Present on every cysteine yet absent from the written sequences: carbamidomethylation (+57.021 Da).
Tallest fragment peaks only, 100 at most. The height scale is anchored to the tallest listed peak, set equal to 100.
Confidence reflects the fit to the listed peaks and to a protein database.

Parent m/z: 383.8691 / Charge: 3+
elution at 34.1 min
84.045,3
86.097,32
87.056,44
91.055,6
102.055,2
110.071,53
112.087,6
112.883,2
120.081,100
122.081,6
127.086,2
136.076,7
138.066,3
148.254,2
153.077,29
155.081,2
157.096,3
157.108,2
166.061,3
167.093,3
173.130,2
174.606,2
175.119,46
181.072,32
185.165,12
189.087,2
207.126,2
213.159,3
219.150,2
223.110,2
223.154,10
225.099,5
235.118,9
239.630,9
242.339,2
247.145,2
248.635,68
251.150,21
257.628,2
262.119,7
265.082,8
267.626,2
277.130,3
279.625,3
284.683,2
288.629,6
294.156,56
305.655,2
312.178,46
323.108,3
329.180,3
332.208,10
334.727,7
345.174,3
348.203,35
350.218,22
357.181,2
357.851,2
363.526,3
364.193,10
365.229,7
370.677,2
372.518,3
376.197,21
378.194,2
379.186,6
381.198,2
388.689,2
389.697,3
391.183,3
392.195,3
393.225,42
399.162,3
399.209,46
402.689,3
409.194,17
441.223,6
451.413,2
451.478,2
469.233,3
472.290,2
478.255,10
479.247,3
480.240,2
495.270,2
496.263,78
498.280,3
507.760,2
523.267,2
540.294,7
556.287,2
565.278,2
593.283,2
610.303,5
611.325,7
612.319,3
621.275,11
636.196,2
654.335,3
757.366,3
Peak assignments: 175.119 y1 | 312.178 y2 | 399.209 y3 | 496.263 y4 | 248.635 y4²⁺ | 610.303 y5 | 305.655 y5²⁺ | 757.366 y6 | 379.186 y6²⁺ | 181.072 b1 | 294.156 b2 | 393.225 b3 | 540.294 b4 | 654.335 b5 | 376.197 b6²⁺ | 157.108 y1-H2O | 381.198 y3-H2O | 478.255 y4-H2O | 239.630 y4-H2O²⁺ | 593.283 y5-NH3 | 370.677 y6-NH3²⁺ | 153.077 a1 | 365.229 a3 | 378.194 parent-NH3³⁺ | 185.165 internal LV-CO | 213.159 internal LV | 219.150 internal VF-CO | 225.099 internal SH | 247.145 internal VF | 262.119 internal FN | 86.097 immonium L/I | 87.056 immonium N | 110.071 immonium H | 112.087 immonium R-NH3 | 120.081 immonium F
Sequence: (carb)-HLVFNPSHR [99%]
Elemental formula: C51H76N18O13
Precursor mass error: +1.3 ppm
Protein match: Pogo transposable element with ZNF domain (POGZ, Q7Z3K3)
Protein's organism: Homo sapiens

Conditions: The material is from Homo sapiens. Protease used: trypsin. Ions fragmented via HCD.